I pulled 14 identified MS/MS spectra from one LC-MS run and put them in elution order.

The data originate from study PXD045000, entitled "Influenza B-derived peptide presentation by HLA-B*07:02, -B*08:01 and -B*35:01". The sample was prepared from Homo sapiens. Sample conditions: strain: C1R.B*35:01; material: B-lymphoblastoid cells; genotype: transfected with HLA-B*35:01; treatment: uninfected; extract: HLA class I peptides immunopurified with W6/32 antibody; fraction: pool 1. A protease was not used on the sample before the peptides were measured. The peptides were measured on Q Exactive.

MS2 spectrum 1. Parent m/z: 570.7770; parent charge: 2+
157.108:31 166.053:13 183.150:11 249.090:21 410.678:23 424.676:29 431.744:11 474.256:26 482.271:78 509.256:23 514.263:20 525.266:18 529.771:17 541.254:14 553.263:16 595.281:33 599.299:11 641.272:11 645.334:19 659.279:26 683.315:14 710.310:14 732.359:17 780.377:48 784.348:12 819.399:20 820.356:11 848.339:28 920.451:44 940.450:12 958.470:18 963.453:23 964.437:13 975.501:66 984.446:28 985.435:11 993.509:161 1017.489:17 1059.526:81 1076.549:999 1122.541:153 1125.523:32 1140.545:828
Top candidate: RPIDYSSRM[+15.9949] (prob. 0.90)
Molecular formula: C47H77N15O16S
Peak identities:
166.053	y1
482.271	b4
595.281	y5-CH4SO
641.272	y5-H2O
645.334	b5
659.279	y5
710.310	y6-CH4SO
732.359	b6
819.399	b7
920.451	y8-CH4SO
958.470	b8-NH3
975.501	b8
984.446	y8
1140.545	parent

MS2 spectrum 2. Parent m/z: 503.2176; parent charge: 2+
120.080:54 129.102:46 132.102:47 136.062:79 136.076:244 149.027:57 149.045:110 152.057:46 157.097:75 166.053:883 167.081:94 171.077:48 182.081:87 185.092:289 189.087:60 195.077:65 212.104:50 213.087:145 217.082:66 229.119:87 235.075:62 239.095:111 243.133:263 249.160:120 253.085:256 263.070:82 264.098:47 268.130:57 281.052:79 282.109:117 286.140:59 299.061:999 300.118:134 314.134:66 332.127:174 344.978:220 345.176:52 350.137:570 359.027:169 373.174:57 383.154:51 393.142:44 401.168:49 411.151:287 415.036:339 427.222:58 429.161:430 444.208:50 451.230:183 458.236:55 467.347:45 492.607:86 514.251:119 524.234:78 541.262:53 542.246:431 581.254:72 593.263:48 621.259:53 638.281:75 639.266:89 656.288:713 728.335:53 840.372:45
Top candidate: DPSEINPSM[+15.9949] (prob. 0.99)
Molecular formula: C40H64N10O18S
Peak identities:
166.053	y1
185.092	a2
189.087	y2-CH4SO
195.077	b2-H2O
212.104	internal NP
213.087	b2
217.082	internal SE
235.075	y2-H2O
243.133	internal EI
253.085	y2
282.109	b3-H2O
286.140	y3-CH4SO
300.118	b3
314.134	internal PSE
332.127	y3-H2O
350.137	y3
401.168	a4
411.151	b4-H2O
429.161	b4
444.208	internal SEIN
514.251	a5
524.234	b5-H2O
541.262	internal PSEIN
542.246	b5
638.281	b6-H2O
639.266	b6-NH3
656.288	b6
840.372	b8

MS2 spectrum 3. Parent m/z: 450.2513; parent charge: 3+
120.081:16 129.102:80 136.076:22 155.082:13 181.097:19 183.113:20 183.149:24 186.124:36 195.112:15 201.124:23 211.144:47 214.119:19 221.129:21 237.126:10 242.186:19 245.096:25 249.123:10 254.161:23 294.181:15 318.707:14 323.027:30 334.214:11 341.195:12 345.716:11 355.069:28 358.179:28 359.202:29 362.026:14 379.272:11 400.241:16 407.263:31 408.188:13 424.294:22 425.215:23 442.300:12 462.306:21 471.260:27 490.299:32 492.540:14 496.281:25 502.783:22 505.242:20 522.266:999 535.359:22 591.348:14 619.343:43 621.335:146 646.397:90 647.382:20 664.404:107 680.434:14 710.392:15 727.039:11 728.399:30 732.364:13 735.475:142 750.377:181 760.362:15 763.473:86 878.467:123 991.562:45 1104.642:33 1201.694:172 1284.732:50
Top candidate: M[+15.9949]PLLKEVPRSY (prob. 0.99)
Molecular formula: C61H101N15O17S
Peak identities:
136.076	imm Y
181.097	b2-CH4SO
183.149	internal PL-CO
211.144	internal PL
242.186	internal LK
245.096	b2
254.161	internal PR
294.181	b3-CH4SO
341.195	internal PRS
358.179	b3
407.263	b4-CH4SO
408.188	y3-NH3
425.215	y3
471.260	b4
496.281	y8²⁺
505.242	y4-NH3
522.266	y4
535.359	b5-CH4SO
621.335	y5
664.404	b6-CH4SO
680.434	internal PLLKEV
710.392	b6-H2O
728.399	b6
732.364	y6-H2O
750.377	y6
763.473	b7-CH4SO
878.467	y7
991.562	y8
1104.642	y9
1201.694	y10

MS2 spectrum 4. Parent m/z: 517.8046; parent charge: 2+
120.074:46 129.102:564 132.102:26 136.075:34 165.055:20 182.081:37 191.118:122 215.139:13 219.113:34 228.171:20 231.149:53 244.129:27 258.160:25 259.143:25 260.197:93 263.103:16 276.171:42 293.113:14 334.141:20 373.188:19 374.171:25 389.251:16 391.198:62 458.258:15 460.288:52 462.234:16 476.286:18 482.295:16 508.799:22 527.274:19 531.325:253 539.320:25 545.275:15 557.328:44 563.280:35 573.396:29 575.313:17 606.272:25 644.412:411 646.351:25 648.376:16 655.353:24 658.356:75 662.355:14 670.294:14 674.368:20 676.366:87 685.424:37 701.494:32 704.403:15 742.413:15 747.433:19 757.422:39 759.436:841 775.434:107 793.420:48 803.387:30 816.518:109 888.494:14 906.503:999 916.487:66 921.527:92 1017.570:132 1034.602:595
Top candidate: KFDLAARTL (prob. 0.99)
Molecular formula: C47H79N13O13
Peak identities:
132.102	y1
215.139	y2-H2O
244.129	b4-NH3²⁺
258.160	b2-H2O
259.143	b2-NH3
263.103	internal FD
276.171	b2
373.188	b3-H2O
374.171	b3-NH3
389.251	y3
391.198	b3
460.288	y4
508.799	parent-H2O²⁺
531.325	y5
575.313	b5
644.412	y6
646.351	b6
742.413	y7-NH3
759.436	y7
888.494	y8-H2O
906.503	y8
1034.602	parent

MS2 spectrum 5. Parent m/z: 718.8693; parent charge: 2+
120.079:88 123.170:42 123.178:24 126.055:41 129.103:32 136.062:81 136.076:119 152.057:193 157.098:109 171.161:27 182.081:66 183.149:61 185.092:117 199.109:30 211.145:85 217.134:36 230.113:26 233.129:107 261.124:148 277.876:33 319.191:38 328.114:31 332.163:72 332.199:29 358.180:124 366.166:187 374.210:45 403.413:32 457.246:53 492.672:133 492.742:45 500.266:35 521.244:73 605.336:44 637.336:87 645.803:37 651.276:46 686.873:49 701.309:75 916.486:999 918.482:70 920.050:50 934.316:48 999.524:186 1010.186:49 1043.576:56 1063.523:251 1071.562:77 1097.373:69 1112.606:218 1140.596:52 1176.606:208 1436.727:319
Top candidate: YPLM[+15.9949]PTRPVPSY (prob. 0.99)
Molecular formula: C67H101N15O18S
Peak identities:
136.076	imm Y
157.098	internal PS-CO
182.081	y1
183.149	internal PL-CO
185.092	internal PS
199.109	internal PT
211.145	internal PL
233.129	a2
261.124	b2
358.180	internal PLM[+15.9949]
366.166	y3
374.210	b3
457.246	b4-CH4SO
521.244	b4
605.336	y11-CH4SO²⁺
637.336	y11²⁺
916.486	y8
999.524	y9-CH4SO
1043.576	a9
1063.523	y9
1071.562	b9
1112.606	y10-CH4SO
1176.606	y10
1436.727	parent

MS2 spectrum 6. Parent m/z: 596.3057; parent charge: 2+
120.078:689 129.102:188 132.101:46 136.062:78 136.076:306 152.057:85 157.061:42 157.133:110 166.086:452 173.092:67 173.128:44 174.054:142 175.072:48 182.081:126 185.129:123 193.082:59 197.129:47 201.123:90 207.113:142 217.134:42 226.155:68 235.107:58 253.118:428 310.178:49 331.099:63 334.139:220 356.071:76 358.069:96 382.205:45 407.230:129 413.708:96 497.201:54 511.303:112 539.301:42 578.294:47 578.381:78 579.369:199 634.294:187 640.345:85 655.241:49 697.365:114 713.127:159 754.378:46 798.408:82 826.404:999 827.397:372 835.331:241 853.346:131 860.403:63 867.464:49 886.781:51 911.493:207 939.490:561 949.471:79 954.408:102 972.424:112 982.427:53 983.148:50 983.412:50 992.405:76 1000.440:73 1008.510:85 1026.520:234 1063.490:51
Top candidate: TPRGVEGELSF (prob. 0.99)
Molecular formula: C52H82N14O18
Peak identities:
166.086	y1
235.107	y2-H2O
253.118	y2
413.708	b8²⁺
511.303	b5
640.345	b6
697.365	b7
798.408	a8
826.404	b8
911.493	a9
939.490	b9
1008.510	b10-H2O
1026.520	b10

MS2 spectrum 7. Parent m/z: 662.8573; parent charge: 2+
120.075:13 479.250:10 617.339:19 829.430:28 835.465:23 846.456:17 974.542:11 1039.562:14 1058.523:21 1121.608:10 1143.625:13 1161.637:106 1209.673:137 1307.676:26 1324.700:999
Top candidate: DAFRSIRPLSY (prob. 0.90)
Molecular formula: C60H93N17O17
Peak identities:
479.250	y4
617.339	y5-H2O
829.430	b7-NH3
835.465	y7
846.456	b7
974.542	y8-NH3
1039.562	b9-NH3
1121.608	y9-NH3
1143.625	b10
1209.673	y10
1324.700	parent

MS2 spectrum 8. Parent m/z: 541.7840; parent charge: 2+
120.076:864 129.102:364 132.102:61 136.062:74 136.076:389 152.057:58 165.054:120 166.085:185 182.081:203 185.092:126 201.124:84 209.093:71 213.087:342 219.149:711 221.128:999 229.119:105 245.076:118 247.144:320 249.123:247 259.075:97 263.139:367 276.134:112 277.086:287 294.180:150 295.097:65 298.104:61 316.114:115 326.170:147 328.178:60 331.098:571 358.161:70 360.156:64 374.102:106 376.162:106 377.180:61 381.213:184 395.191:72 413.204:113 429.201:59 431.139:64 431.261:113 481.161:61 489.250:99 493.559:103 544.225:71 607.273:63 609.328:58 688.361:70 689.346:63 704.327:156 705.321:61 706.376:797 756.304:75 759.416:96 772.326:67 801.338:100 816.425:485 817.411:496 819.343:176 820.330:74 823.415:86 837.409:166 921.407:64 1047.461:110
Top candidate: TFQPDLSKF (prob. 0.99)
Molecular formula: C51H75N11O15
Peak identities:
166.085	y1
221.128	a2
249.123	b2
294.180	y2
326.170	internal PDL
360.156	b3-NH3
377.180	b3
381.213	y3
413.204	internal PDLS
609.328	y5
688.361	y6-H2O
689.346	y6-NH3
706.376	y6
816.425	y7-H2O
817.411	y7-NH3

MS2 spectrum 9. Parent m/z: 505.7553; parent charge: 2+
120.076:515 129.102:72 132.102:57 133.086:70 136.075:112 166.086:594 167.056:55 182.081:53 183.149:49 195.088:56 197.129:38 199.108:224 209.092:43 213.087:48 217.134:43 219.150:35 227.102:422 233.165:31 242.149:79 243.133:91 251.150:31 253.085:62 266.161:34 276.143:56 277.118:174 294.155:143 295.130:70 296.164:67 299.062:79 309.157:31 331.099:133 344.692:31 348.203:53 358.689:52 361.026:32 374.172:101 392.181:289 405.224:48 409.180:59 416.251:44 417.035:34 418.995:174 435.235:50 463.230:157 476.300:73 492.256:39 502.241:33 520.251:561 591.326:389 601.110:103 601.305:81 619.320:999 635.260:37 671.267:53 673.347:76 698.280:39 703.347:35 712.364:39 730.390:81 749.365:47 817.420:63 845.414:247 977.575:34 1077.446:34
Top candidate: DPIHGVPEF (prob. 0.99)
Molecular formula: C47H67N11O14
Peak identities:
166.086	y1
195.088	internal HG
197.129	internal VP
199.108	internal PE-CO
209.092	internal PE-H2O
213.087	b2
227.102	internal PE
251.150	internal IH
277.118	y2-H2O
294.155	internal HGV
295.130	y2
348.203	internal PIH
358.689	b7²⁺
374.172	y3-H2O
392.181	y3
405.224	internal PIHG
435.235	a4
463.230	b4
492.256	a5
502.241	b5-H2O
520.251	b5
591.326	a6
601.305	b6-H2O
619.320	b6
817.420	a8
845.414	b8

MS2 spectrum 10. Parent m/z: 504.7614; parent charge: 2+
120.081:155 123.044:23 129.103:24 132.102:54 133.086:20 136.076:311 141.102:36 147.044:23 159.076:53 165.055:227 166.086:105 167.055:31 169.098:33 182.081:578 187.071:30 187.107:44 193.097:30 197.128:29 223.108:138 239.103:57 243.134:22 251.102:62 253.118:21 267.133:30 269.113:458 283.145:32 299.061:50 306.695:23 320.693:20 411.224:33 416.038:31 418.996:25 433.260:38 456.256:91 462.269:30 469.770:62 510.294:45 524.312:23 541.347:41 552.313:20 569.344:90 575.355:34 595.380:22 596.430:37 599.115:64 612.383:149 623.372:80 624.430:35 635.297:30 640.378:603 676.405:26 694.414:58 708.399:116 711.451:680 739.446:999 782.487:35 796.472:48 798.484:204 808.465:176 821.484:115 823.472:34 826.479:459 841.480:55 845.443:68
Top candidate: VPLAEIM[+15.9949]GY (prob. 0.90)
Molecular formula: C46H73N9O14S
Peak identities:
136.076	imm Y
182.081	y1
197.128	b2
239.103	y2
510.294	b5
595.380	a6
623.372	b6
845.443	y8-CH4SO
Further peaks fit a co-eluting peptide: DAIRLAVSY (2+, m/z 504.28): b2 187.071, y2 269.113, b4 456.256, b5 569.344, b6 640.378, y6 708.399, b7 739.446, y7 821.484, b8 826.479

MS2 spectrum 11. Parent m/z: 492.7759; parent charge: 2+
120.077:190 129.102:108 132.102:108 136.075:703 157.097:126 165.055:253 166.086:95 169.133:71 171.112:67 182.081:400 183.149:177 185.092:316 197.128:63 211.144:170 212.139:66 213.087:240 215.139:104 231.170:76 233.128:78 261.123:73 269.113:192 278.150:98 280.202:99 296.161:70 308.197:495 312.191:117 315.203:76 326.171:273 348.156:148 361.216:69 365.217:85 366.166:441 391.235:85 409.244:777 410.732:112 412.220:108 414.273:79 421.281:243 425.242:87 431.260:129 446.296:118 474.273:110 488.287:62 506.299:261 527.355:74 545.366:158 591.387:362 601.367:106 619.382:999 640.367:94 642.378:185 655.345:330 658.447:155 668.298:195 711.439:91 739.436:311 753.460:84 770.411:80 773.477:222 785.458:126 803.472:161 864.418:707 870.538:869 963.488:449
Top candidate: IPTPPLPSY (prob. 0.98)
Molecular formula: C48H73N9O13
Peak identities:
136.075	imm Y
182.081	y1
183.149	a2
211.144	b2
269.113	y2
278.150	internal PTP-H2O
296.161	internal PTP
308.197	internal PPL
312.191	b3
348.156	y3-H2O
366.166	y3
391.235	b4-H2O
409.244	b4
488.287	b5-H2O
506.299	b5
591.387	a6
601.367	b6-H2O
619.382	b6
655.345	y6-H2O
785.458	b8-H2O
803.472	b8
Further peaks fit a co-eluting peptide: LPDIVSKVL (2+, m/z 492.31): y1 132.102, y2 231.170, b3 326.171, y4 446.296, y5 545.366, y6 658.447, y7 773.477

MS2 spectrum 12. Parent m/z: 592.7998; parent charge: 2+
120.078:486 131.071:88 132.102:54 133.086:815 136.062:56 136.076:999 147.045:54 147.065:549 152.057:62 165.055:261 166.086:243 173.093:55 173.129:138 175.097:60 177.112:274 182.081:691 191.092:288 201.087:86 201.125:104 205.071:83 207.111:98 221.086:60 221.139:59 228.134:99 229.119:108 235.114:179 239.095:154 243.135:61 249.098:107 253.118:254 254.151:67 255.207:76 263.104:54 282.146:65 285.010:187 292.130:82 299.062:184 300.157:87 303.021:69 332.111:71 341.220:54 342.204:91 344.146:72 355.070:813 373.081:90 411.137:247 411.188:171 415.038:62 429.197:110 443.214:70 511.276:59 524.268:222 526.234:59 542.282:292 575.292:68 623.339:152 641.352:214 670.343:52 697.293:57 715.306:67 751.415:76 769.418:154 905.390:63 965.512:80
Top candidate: EAVELVQYAY (prob. 0.99)
Molecular formula: C55H81N11O18
Peak identities:
136.076	imm Y
173.093	a2
182.081	y1
201.087	b2
253.118	y2
282.146	b3-H2O
300.157	b3
341.220	internal LVQ
342.204	internal VEL
411.188	b4-H2O
429.197	b4
524.268	b5-H2O
542.282	b5
623.339	b6-H2O
641.352	b6

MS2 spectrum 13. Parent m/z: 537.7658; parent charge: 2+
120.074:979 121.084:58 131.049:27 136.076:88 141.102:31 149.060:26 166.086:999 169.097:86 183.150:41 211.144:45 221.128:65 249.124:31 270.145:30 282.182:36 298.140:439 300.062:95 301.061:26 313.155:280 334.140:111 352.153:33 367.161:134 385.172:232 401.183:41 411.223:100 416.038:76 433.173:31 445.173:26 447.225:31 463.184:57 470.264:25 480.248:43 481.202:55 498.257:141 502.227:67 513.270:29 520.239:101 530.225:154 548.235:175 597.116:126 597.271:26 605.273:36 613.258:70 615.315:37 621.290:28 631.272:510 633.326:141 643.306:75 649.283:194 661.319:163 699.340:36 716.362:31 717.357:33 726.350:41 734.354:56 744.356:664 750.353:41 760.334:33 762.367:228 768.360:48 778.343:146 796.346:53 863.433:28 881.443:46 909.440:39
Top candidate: IPAESYTFF (prob. 0.98)
Molecular formula: C53H71N9O15
Peak identities:
136.076	imm Y
166.086	y1
183.150	a2
211.144	b2
282.182	b3
298.140	internal PAE
313.155	y2
334.140	internal SYT-H2O
352.153	internal SYT
385.172	internal PAES
411.223	b4
470.264	a5
480.248	b5-H2O
498.257	b5
548.235	internal PAESY
633.326	a6
643.306	b6-H2O
649.283	internal PAESYT
661.319	b6
744.356	b7-H2O
762.367	b7
881.443	a8
909.440	b8

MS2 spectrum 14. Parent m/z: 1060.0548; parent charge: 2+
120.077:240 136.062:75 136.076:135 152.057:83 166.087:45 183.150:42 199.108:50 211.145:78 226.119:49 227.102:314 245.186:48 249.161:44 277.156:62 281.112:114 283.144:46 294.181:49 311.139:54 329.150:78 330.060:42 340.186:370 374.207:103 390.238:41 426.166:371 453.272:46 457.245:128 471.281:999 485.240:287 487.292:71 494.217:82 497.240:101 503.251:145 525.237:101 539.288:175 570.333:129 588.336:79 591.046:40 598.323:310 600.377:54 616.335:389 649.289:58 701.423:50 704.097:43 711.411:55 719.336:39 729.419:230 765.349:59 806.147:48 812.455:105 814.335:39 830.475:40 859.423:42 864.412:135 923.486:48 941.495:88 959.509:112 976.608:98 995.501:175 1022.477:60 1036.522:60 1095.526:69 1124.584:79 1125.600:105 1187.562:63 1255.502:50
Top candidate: EPIYIITEYM[+15.9949]AKGSLLDF (prob. 0.90)
Molecular formula: C99H151N19O30S
Peak identities:
136.076	imm Y
166.087	y1
199.108	a2
227.102	b2
281.112	y2
340.186	b3
374.207	internal PIY
390.238	internal IYI
485.240	b4-H2O
487.292	internal PIYI
503.251	b4
588.336	a5
598.323	b5-H2O
600.377	internal PIYII
616.335	b5
701.423	a6
711.411	b6-H2O
729.419	b6
812.455	b7-H2O
830.475	b7
941.495	b8-H2O
959.509	b8